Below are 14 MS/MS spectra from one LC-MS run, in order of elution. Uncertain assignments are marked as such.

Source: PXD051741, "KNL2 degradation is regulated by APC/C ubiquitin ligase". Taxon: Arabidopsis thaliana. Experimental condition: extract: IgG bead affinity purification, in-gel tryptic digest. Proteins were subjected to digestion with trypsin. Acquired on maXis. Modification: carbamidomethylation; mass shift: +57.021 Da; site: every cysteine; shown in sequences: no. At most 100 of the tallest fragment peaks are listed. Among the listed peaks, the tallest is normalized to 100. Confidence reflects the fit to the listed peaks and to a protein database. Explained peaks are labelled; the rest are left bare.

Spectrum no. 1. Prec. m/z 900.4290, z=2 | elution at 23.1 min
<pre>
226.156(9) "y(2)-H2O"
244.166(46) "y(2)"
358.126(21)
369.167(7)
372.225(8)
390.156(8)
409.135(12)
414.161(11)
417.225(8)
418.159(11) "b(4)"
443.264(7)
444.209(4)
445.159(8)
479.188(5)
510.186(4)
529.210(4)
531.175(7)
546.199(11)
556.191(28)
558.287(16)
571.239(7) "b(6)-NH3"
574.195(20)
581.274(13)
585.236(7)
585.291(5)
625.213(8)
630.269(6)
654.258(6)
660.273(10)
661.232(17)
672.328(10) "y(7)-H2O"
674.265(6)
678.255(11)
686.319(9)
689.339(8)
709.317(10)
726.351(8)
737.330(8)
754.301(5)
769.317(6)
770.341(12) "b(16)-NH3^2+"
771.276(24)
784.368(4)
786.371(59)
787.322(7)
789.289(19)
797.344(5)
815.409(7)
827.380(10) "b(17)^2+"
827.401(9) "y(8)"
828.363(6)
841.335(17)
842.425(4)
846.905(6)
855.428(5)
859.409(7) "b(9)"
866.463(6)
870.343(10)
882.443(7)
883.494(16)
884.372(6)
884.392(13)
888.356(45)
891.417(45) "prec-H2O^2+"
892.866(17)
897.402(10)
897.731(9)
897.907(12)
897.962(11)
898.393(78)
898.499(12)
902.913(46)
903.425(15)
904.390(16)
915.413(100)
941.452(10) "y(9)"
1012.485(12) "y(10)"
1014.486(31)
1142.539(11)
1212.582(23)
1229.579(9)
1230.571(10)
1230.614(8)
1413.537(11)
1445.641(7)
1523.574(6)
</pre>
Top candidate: SSNEVASLANHASNSSPK
Confidence: 0.90
Not ruled out: none found

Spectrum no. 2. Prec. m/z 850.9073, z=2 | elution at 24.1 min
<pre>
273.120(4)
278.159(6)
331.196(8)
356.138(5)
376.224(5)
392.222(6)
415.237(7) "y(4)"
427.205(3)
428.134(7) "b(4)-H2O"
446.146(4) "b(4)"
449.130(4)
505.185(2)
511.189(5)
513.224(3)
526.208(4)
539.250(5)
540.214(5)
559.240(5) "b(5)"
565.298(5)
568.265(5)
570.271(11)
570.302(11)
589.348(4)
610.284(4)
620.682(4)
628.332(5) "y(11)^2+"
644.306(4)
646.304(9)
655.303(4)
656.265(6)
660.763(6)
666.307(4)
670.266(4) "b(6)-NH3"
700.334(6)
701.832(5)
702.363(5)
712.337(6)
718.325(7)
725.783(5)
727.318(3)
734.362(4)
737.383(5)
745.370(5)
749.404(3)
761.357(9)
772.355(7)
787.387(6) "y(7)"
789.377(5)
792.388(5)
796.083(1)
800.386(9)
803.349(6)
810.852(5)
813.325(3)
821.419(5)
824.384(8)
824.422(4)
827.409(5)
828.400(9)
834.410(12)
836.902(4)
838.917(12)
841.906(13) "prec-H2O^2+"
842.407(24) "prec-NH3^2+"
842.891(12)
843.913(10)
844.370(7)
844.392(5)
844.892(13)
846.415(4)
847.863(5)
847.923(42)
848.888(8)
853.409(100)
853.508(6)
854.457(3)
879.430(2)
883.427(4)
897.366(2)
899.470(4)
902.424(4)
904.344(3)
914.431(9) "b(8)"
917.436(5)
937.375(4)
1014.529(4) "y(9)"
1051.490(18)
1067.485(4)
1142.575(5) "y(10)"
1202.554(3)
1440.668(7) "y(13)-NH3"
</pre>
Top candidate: ENSDIQNIEDKGNPK
Confidence: 0.90
Not ruled out: none found

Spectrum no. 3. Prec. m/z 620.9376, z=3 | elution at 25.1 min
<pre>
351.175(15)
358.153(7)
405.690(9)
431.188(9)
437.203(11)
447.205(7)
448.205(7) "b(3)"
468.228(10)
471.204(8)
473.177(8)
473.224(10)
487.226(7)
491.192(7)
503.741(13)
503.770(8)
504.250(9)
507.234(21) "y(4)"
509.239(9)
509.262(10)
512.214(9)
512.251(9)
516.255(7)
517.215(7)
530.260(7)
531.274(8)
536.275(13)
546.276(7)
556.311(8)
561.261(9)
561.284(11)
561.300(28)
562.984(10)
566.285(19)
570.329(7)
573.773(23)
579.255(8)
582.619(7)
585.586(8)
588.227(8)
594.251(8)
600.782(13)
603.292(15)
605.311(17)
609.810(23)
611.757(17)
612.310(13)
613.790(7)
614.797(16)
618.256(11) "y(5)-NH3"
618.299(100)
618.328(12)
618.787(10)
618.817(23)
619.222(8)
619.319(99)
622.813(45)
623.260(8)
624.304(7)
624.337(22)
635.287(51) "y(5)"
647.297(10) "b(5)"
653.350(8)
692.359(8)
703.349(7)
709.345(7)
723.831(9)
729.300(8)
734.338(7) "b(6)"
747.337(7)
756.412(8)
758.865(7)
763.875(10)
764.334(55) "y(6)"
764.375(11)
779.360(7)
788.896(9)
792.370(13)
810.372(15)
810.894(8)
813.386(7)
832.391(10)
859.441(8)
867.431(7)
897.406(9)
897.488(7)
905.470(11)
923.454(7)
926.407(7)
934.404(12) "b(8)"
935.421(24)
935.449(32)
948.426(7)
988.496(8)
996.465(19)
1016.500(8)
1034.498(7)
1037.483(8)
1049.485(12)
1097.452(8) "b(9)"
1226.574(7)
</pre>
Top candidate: FYHQASEAYEQACTR
Confidence: 0.90
Not ruled out: none found

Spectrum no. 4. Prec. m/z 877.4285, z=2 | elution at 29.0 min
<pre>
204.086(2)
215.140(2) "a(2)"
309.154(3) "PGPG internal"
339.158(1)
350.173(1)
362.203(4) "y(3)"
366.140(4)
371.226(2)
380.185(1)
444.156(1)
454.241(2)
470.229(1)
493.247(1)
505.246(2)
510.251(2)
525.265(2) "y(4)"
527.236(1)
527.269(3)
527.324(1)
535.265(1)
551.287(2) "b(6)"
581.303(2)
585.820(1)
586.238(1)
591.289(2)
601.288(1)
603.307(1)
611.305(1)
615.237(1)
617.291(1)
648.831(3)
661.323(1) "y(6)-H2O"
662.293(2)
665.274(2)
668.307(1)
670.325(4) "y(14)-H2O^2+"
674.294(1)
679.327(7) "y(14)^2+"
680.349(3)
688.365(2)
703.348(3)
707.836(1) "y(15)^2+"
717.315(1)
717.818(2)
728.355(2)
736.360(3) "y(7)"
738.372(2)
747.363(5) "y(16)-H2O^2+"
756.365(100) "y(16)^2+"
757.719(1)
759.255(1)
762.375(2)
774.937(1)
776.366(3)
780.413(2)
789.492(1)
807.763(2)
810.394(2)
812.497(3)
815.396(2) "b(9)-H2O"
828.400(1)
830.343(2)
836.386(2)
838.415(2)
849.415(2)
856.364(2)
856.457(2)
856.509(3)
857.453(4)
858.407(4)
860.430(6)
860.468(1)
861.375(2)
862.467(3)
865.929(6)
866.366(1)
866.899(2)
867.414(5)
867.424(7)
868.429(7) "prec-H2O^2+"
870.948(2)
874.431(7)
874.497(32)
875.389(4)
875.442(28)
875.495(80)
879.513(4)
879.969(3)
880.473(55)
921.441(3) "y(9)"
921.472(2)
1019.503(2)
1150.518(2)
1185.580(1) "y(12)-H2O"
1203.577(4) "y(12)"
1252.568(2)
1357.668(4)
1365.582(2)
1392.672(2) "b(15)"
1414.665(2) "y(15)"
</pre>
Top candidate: ELPGPGPGQGQGPGYTNK
Confidence: 0.90
Not ruled out: none found

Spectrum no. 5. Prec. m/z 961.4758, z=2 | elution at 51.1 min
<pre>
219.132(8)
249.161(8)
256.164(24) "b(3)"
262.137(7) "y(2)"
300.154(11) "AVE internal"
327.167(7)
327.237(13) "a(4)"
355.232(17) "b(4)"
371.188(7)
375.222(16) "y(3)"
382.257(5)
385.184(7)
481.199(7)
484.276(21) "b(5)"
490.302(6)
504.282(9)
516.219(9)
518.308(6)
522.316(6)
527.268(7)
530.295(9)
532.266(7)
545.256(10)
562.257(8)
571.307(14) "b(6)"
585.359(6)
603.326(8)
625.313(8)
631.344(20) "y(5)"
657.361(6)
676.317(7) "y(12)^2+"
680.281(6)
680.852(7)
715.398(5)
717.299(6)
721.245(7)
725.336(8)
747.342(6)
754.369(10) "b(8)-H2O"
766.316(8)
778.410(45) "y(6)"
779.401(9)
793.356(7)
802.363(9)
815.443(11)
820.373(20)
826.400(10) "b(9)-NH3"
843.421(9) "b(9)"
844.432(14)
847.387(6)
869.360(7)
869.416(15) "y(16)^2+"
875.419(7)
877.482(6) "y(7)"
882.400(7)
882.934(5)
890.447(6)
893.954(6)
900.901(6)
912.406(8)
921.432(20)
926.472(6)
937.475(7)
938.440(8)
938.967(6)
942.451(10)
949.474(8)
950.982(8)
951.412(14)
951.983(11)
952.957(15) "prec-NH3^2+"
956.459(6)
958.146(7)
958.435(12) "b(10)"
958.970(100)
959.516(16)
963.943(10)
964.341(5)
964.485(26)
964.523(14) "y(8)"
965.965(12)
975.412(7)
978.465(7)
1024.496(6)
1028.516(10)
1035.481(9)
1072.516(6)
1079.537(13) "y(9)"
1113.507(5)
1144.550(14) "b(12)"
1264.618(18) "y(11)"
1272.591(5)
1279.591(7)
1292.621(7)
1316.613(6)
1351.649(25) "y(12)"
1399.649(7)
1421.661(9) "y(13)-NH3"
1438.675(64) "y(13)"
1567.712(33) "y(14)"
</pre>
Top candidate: ALAVESSNADSVFQQLDK
Confidence: 0.99
Not ruled out: none found

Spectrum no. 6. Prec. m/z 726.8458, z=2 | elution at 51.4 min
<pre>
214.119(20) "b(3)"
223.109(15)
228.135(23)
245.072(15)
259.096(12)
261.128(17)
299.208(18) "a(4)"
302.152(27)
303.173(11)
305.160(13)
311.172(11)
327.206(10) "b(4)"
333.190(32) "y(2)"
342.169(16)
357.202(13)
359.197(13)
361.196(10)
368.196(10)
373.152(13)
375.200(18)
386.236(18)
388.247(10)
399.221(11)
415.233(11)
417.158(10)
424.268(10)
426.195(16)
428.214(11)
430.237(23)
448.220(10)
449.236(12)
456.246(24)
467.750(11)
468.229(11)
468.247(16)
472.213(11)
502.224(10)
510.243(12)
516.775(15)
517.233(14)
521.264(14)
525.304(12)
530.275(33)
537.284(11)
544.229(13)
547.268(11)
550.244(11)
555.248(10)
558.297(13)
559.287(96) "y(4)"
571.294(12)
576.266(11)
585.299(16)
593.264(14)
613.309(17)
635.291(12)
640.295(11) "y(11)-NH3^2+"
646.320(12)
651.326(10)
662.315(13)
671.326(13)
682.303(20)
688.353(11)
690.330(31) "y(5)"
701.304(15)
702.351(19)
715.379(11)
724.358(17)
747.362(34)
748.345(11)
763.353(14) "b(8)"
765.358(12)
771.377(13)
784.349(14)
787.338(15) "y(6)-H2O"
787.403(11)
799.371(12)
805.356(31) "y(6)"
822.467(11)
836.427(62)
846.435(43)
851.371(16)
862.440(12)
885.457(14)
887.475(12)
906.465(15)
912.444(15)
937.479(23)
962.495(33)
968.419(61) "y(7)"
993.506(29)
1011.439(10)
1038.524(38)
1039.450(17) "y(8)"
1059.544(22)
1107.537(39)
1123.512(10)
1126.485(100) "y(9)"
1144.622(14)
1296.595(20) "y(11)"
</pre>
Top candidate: GVGLSAYDMPEWK
Confidence: 0.99
Not ruled out: none found

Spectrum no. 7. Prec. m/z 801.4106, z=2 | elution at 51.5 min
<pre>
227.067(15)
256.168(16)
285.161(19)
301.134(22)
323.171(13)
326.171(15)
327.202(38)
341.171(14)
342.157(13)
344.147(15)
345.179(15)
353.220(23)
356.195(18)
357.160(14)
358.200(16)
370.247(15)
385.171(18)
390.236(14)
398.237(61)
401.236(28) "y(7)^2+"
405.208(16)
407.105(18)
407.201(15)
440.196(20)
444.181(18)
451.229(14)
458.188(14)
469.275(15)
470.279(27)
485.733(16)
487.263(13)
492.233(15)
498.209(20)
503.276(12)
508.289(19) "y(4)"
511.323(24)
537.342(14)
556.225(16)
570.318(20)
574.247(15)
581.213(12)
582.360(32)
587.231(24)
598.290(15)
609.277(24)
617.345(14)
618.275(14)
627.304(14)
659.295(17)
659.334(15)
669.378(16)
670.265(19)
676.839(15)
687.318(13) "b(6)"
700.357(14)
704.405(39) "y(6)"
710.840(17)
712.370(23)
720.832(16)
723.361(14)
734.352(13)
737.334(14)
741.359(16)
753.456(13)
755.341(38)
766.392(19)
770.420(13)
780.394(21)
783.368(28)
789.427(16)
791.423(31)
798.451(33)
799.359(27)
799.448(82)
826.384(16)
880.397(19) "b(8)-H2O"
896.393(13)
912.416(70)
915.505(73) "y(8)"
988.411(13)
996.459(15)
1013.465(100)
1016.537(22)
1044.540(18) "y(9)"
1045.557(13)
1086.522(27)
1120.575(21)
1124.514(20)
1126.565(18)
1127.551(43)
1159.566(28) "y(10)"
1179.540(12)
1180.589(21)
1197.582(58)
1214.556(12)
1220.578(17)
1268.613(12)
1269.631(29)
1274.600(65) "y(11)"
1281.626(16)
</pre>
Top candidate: TLIDDENPPVSFVR
Confidence: 0.90
Not ruled out: none found

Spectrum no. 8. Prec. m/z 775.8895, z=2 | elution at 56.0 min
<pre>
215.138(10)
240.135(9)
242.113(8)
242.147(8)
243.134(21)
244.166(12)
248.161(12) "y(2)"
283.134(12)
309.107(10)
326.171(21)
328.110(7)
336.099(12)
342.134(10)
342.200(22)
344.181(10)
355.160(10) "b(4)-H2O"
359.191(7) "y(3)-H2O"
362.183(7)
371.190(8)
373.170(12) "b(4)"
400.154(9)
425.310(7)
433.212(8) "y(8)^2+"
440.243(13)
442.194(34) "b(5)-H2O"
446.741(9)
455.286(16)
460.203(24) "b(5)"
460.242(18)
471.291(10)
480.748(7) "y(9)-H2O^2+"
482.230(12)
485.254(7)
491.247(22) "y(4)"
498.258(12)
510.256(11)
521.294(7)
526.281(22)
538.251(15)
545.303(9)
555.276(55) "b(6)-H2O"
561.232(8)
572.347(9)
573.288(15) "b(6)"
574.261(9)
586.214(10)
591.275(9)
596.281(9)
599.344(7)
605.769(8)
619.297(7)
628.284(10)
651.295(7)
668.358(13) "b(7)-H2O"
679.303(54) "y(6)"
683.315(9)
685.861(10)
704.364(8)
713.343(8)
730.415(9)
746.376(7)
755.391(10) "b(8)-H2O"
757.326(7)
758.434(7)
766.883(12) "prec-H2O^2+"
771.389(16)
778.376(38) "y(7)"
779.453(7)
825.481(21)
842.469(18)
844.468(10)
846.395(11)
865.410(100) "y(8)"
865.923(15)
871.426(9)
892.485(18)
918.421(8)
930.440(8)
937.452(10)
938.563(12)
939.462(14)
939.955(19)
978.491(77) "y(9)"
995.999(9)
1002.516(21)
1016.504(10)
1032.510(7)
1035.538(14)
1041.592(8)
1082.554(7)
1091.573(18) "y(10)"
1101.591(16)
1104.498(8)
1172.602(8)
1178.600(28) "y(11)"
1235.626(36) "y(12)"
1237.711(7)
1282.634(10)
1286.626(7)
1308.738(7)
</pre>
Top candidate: SDLGSILSVGMNETK
Confidence: 0.99
Not ruled out: none found

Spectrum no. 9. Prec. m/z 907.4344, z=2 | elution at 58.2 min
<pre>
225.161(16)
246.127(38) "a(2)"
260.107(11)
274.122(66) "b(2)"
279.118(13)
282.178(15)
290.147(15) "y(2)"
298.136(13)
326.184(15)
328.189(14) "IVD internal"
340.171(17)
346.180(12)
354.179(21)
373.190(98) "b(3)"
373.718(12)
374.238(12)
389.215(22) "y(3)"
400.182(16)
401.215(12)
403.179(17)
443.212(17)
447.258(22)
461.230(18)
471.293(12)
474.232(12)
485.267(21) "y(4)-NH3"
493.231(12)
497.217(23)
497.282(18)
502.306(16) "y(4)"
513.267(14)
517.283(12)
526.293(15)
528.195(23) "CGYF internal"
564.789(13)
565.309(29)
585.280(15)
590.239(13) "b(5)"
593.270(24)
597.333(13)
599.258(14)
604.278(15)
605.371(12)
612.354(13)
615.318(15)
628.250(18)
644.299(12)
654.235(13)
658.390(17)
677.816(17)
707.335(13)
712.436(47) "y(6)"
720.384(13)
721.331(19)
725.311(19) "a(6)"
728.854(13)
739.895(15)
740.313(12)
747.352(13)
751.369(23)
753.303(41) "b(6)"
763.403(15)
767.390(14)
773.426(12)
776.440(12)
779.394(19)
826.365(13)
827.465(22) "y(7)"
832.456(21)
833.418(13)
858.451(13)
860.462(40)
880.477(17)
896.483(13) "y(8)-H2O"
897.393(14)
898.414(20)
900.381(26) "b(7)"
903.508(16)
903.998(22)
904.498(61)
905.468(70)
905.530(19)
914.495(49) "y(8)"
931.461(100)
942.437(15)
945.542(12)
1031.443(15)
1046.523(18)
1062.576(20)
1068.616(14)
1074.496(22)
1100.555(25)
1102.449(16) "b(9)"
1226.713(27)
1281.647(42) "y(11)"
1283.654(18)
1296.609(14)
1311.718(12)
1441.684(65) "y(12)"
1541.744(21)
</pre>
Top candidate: CLVCGYFSDPIIVDR
Confidence: 0.99
Not ruled out: none found

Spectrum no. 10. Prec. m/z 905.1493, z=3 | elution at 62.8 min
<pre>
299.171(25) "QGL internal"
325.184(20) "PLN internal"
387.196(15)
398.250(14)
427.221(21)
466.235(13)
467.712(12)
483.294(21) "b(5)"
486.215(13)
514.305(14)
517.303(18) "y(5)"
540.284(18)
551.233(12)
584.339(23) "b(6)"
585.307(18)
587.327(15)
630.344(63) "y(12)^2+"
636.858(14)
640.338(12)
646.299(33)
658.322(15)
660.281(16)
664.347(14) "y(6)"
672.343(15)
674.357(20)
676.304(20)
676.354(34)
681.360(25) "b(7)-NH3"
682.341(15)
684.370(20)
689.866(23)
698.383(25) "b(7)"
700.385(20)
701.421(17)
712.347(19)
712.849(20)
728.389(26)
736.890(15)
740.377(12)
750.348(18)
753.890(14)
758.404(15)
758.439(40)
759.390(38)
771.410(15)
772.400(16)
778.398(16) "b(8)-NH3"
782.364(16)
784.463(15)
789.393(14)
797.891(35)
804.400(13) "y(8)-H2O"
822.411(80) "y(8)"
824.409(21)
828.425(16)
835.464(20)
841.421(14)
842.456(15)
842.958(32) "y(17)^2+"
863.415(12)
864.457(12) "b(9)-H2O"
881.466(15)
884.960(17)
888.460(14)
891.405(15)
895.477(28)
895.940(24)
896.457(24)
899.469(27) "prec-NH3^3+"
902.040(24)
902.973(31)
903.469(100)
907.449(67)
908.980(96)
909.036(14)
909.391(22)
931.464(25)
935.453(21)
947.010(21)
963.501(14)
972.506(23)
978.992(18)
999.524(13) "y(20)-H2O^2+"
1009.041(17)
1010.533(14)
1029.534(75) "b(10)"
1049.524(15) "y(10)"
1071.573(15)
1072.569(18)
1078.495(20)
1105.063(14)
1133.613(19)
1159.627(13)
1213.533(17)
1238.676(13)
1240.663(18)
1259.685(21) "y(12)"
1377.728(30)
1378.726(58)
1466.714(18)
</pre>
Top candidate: LAQGLTNPSFPLAGSPLNIGTM[Oxidation]ASALR
Confidence: 0.90
Not ruled out: none found

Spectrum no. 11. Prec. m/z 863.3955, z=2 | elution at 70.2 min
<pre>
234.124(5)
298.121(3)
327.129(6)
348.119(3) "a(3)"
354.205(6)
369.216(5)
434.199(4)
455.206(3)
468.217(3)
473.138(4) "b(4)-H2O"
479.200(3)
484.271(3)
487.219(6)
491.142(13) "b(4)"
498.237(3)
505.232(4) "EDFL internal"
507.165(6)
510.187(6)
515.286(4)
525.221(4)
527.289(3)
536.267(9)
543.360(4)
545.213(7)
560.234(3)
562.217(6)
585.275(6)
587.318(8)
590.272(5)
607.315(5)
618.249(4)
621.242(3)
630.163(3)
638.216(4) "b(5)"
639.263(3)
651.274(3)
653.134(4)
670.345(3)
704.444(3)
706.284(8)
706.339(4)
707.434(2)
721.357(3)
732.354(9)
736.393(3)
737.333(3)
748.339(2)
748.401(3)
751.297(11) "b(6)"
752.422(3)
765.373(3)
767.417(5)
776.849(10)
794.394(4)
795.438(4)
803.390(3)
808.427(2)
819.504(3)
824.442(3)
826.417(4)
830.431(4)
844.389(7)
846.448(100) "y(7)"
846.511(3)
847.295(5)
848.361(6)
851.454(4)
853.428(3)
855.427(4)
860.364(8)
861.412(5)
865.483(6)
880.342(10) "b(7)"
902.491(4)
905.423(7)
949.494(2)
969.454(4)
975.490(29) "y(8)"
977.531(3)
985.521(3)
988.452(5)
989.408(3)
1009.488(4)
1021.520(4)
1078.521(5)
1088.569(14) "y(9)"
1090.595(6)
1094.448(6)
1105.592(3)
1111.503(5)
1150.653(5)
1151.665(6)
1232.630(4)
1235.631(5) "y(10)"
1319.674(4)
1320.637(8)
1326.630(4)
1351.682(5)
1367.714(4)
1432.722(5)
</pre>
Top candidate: DMEDFLEPTLSLCR
Confidence: 0.90
Not ruled out: none found

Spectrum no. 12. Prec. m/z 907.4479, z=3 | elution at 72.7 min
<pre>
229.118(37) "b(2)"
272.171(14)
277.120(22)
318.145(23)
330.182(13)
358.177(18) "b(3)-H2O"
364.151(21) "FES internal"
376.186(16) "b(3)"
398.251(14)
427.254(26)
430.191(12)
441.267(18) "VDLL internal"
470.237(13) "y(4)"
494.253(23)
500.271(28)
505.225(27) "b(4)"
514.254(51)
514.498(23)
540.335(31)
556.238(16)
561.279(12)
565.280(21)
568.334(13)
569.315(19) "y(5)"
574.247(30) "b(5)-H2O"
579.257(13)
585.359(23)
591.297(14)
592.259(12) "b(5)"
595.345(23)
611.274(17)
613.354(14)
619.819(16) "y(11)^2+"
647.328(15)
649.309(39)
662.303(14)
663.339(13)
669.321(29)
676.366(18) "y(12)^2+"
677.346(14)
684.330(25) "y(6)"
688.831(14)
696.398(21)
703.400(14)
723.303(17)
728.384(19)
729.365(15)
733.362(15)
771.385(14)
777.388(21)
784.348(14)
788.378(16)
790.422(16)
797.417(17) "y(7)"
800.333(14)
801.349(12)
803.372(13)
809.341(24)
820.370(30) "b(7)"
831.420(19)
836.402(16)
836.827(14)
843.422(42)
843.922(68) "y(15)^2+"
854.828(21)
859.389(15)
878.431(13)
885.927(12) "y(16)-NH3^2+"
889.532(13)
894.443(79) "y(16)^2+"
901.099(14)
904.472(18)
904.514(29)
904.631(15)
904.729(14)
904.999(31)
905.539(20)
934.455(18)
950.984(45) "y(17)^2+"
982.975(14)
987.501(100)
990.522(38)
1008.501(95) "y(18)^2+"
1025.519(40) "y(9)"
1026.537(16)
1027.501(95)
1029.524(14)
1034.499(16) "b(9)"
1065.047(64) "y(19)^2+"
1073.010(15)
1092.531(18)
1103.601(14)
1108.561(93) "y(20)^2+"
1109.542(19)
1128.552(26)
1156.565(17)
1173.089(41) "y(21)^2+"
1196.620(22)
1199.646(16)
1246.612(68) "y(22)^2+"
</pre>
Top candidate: EVFESLDLTGYDLNVDLLDVHADK
Confidence: 0.99
Not ruled out: none found

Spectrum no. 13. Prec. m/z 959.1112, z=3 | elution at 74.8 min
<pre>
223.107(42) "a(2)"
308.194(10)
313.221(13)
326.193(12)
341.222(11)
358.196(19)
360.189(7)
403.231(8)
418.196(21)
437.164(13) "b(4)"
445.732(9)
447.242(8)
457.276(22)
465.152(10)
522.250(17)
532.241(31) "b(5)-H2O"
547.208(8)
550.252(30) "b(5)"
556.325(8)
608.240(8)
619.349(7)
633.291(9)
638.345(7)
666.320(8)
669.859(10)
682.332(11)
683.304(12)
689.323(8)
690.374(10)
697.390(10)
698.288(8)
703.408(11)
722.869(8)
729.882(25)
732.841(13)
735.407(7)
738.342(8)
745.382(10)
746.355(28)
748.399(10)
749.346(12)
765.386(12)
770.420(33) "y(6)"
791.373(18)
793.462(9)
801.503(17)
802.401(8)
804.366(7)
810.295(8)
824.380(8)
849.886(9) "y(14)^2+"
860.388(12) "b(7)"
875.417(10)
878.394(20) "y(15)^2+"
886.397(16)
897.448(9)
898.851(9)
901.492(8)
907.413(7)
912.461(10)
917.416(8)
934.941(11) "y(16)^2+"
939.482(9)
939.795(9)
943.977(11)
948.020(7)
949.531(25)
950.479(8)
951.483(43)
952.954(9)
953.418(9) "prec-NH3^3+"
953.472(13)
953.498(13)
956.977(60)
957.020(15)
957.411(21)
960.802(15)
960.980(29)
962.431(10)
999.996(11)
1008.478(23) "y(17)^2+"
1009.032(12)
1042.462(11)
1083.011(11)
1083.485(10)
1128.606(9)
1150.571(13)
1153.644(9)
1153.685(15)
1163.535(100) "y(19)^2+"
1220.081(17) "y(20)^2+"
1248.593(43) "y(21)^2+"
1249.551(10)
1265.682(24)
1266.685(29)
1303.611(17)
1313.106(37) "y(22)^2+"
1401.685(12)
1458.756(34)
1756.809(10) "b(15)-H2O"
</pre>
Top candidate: SYEGLYFFLGSYLSM[Oxidation]SEDPEIHFK
Confidence: 0.90
Not ruled out: none found

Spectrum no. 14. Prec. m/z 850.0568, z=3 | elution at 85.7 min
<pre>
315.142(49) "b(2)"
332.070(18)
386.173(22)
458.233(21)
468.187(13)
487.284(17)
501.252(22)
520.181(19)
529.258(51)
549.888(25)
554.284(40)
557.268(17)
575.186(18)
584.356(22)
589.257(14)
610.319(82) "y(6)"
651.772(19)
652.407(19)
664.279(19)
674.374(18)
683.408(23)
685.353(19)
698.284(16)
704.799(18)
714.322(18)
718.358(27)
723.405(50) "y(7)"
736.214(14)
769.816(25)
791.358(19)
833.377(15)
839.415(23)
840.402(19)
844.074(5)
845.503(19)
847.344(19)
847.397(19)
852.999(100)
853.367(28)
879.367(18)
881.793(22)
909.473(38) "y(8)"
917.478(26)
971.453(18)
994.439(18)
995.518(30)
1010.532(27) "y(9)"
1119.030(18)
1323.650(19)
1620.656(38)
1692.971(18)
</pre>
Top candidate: WQPGSDTFEVEMMTWLGTFSAK
Confidence: 0.60
Not ruled out: none found